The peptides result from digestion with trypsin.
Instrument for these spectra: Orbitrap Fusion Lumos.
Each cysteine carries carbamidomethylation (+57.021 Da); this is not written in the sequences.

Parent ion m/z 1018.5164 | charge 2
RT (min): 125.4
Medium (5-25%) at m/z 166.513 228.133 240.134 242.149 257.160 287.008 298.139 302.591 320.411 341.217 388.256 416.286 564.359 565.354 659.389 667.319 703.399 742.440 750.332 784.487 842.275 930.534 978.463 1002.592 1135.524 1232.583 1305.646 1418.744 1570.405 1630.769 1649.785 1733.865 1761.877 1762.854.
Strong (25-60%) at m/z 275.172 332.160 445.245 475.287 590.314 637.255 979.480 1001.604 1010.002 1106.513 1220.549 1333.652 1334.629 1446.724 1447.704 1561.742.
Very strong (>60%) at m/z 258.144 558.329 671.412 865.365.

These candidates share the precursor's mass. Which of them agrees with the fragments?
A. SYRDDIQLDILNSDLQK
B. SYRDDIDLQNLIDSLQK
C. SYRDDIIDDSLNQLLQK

The answer is B. Ion matches (b and y): 9 for A, 17 for B and 6 for C.

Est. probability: 0.99
Assignments:
228.133 → NL internal
242.149 → LQ internal
257.160 → y2-H2O
258.144 → y2-NH3
275.172 → y2
341.217 → NLI internal
388.256 → y3
475.287 → y4
590.314 → y5
637.255 → b5
667.319 → b11++
703.399 → y6
750.332 → b6
865.365 → b7
930.534 → y8
978.463 → b8
1010.002 → p-NH3++
1106.513 → b9
1220.549 → b10
1305.646 → a11
1333.652 → b11
1446.724 → b12
1561.742 → b13
1630.769 → b14-H2O
1733.865 → a15
1761.877 → b15